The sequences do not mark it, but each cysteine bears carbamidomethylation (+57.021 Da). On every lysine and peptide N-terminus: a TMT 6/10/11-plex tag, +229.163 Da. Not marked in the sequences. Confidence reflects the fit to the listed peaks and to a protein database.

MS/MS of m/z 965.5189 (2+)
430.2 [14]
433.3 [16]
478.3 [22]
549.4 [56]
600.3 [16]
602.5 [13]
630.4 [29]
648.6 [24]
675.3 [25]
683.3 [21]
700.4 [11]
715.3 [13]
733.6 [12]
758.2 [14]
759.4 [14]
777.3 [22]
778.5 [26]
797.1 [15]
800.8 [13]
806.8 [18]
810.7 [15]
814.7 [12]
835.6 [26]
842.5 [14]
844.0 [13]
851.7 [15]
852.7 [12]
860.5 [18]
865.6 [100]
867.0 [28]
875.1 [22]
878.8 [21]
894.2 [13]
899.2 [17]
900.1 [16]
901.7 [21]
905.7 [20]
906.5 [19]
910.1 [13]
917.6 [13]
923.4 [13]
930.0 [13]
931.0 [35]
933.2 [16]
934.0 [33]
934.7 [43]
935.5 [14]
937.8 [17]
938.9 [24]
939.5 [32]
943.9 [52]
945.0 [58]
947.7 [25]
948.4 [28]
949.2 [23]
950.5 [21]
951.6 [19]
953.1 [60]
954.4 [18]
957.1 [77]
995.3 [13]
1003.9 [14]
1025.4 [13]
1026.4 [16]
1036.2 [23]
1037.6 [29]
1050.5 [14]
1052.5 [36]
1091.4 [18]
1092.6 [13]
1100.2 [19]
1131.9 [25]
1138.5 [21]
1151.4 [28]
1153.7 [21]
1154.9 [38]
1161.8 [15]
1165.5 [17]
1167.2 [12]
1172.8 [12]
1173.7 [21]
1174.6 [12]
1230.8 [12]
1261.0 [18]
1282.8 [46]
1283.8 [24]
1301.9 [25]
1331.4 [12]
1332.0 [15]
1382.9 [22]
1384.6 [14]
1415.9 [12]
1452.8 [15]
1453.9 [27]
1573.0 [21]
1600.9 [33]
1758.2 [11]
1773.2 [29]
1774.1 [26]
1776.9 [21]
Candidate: TFAVETFFGTPTGGLR
Posterior probability: 99%
Modified residues: only the fixed ones | Chemical formula: C87[13C]4H137N20[15N]O25 | Monoisotopic mass: 1929.0199 Da | Precursor error: +1.7 ppm | Intensity explained: 17% | Bonds covered: 8 of 15 | Protein's organism: Paratrimastix pyriformis | Precursor neutral mass: 1929.023 Da
What each peak is: 478.3 -> b2 | 549.4 -> b3 | 600.3 -> y6 | 630.4 -> b4-H2O | 648.6 -> b4 | 759.4 -> b5-H2O | 777.3 -> b5 | 860.5 -> b6-H2O | 905.7 -> y9 | 1025.4 -> b7 | 1052.5 -> y10 | 1153.7 -> y11 | 1172.8 -> b8 | 1282.8 -> y12 | 1283.8 -> y12 isotope | 1452.8 -> y14

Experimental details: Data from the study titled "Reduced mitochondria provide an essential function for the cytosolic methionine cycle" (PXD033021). Taxon: Paratrimastix pyriformis. Sample conditions: material: cells; tmt channels: differential centrifugation subcellular fractions (LOPIT). Proteolysis: trypsin. These are CID spectra acquired on Orbitrap Fusion. Fragment masses are of low resolution, good to about 0.5 m/z.